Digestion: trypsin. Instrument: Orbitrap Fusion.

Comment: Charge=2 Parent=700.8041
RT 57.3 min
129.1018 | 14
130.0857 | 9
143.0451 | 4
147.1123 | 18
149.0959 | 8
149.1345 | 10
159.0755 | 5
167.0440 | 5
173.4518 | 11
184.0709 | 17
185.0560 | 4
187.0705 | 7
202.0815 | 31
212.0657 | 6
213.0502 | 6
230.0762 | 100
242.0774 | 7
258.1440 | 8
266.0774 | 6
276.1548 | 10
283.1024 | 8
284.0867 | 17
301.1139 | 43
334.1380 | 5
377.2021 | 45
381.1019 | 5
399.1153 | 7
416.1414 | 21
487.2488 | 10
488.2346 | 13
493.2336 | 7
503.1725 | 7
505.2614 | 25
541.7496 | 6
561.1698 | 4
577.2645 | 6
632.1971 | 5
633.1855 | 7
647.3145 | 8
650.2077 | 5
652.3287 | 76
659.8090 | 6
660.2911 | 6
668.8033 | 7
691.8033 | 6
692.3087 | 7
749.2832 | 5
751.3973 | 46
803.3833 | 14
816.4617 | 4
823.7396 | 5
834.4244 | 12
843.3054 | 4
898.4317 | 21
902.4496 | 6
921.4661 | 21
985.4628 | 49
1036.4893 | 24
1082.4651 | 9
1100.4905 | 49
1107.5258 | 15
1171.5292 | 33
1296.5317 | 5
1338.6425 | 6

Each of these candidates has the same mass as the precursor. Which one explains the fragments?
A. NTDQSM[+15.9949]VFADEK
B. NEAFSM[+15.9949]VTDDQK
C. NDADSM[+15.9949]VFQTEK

C fits best. Looking at matched b and y ions, we get 2 for A, 1 for B and 16 for C.

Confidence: 99%
Assigned peaks:
m/z 230.0762: b(2)+
m/z 652.3287: y(5)+
m/z 985.4628: y(8)+
m/z 1100.4905: y(9)+
m/z 751.3973: y(6)+
m/z 377.2021: y(3)+
m/z 301.1139: b(3)+
m/z 1171.5292: y(10)+
m/z 202.0815: a(2)+
m/z 505.2614: y(4)+
m/z 1036.4893: y(9)-CH4SO+
m/z 921.4661: y(8)-CH4SO+
m/z 416.1414: b(4)+
m/z 898.4317: y(7)+
m/z 147.1123: y(1)+
m/z 284.0867: b(3)-NH3+
m/z 1107.5258: y(10)-CH4SO+
m/z 129.1018: y(1)-H2O+
m/z 488.2346: y(4)-NH3+
m/z 276.1548: y(2)+
m/z 487.2488: y(4)-H2O+
m/z 130.0857: y(1)-NH3+
m/z 258.1440: y(2)-H2O+
m/z 283.1024: b(3)-H2O+
m/z 493.2336: y(8)++
m/z 503.1725: b(5)+
m/z 399.1153: b(4)-NH3+
m/z 633.1855: b(6)-NH3+
m/z 692.3087: prec-H2O++ 13C
m/z 668.8033: prec-CH4SO++
m/z 187.0705: internal-DA
m/z 212.0657: b(2)-H2O+
m/z 577.2645: y(10)-H2O++
m/z 691.8033: prec-H2O++
m/z 213.0502: b(2)-NH3+
m/z 159.0755: internal-DA-CO
m/z 650.2077: b(6)+
m/z 632.1971: b(6)-H2O+